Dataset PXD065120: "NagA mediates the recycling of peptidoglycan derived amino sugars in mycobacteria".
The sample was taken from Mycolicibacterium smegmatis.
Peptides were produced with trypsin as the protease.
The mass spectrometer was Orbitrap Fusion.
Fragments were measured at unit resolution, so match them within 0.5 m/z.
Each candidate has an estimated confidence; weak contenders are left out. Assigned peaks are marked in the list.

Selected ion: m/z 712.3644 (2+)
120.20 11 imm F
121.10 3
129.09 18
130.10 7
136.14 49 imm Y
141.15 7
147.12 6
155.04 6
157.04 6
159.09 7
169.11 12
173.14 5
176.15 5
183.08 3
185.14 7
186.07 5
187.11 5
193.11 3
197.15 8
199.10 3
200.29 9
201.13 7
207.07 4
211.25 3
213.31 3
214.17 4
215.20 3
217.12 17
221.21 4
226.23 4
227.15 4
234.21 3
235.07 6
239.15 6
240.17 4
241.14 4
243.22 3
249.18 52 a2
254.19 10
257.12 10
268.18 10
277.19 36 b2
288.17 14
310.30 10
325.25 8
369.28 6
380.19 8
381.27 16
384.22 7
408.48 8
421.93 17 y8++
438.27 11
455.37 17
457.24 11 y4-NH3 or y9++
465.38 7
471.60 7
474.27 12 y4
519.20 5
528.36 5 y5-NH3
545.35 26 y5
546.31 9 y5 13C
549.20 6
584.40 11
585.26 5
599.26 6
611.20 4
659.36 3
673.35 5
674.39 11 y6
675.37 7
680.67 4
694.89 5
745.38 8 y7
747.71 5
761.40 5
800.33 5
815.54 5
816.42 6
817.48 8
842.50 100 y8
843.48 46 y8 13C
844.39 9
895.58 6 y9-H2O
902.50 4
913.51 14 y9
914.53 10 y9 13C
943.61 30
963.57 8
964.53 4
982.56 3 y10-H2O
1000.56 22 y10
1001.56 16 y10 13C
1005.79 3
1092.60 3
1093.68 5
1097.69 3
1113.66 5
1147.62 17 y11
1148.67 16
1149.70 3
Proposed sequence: LYFSAPAEAPTTR
Certainty: confident, 99%
Mods: none; Formula: C65H98N16O20; Precursor mass error: -0.1 ppm; Bond coverage: 8 of 12; Taxon: Mycolicibacterium smegmatis; Measured neutral mass: 1422.714 Da; Order not shown by the fragments: L1-Y2, P10-R13